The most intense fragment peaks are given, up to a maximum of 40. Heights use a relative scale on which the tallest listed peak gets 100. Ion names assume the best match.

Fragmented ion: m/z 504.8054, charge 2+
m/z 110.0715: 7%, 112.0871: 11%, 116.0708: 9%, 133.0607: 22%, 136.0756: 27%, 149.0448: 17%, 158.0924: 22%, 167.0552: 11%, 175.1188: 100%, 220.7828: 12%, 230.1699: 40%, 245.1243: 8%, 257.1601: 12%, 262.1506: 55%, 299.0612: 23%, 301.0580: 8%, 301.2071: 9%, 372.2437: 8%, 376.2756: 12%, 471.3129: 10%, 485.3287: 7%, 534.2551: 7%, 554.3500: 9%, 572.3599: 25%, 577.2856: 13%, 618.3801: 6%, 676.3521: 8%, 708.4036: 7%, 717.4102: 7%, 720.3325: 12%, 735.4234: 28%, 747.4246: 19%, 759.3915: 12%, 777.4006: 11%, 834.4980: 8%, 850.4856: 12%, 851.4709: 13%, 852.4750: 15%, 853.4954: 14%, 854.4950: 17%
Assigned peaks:
Imm-R-NH3: 112.0871
Imm-Y: 136.0756
y1-NH3: 158.0924
y1: 175.1188
cleaved tag: 230.1699
y2-NH3: 257.1601
b1: 301.2071
b2: 372.2437
b3: 485.3287
b4-H2O: 554.3500
b4: 572.3599
y6: 708.4036
b5-H2O: 717.4102
b5: 735.4234
b6: 834.4980
Sequence: (+229.16)-AALSYVR, 99%
Modified residues: a TMT 6/10/11-plex tag on the N-terminus
Chemical formula: C43[13C]4H78N11[15N]O12
Theoretical neutral mass: 1007.5967 Da
Mass error: -0.4 ppm
Bonds covered: 6 of 6
Source protein: Lon protease (lon, A0ABX6NC79)
Position in protein: 654-660
Organism: Oceanidesulfovibrio marinus
Precursor neutral mass: 1007.596 Da

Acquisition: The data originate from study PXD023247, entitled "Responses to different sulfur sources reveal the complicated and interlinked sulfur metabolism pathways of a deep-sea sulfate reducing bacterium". The sample was obtained from Oceanidesulfovibrio marinus. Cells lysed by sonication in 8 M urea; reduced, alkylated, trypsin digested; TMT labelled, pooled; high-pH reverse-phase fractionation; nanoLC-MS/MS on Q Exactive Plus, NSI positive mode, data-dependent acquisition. The sample: run type: fraction series; strain: CS1; material: cells. Proteins were subjected to digestion with trypsin. How were the spectra acquired? On Q Exactive Plus, using HCD.